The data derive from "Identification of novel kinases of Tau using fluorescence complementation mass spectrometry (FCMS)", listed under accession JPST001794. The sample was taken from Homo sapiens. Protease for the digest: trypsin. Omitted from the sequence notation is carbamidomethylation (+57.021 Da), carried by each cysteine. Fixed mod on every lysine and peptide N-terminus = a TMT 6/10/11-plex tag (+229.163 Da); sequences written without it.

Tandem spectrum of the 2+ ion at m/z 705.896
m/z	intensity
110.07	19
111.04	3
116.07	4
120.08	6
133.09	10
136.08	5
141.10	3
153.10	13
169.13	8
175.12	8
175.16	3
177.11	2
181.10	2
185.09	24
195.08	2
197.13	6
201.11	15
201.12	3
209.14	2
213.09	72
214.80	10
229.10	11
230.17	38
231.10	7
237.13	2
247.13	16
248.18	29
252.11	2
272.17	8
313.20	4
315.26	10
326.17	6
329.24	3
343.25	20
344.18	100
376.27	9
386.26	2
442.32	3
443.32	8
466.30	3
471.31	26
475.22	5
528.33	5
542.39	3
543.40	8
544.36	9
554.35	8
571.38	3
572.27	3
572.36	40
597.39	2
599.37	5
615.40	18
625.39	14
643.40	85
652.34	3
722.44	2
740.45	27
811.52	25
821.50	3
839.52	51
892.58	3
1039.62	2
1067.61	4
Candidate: LQTAPVPMPDL
Confidence: 0.99
Modifications: only the fixed ones
Monoisotopic mass: 1409.7791 Da
Share of listed intensity explained: 77%
Cleavages seen: 9 of 10
Protein match: Microtubule-associated protein tau (MAPT, P10636)
Measured neutral mass: 1409.777 Da
Fragment assignments:
247.13,y2
344.18,y3
475.22,y4
572.27,y5
343.25,b1
471.31,b2
572.36,b3
643.40,b4
740.45,b5
839.52,b6
1067.61,b8
326.17,y3-18
554.35,b3-18
625.39,b4-18
722.44,b5-18
821.50,b6-18
315.26,a1
443.32,a2
544.36,a3
615.40,a4
811.52,a6
1039.62,a8
169.13,PV-28 internal
185.09,PD-28 internal
197.13,PV internal
201.11,PM-28 internal
213.09,PD internal
229.10,PM internal
230.17,tag ion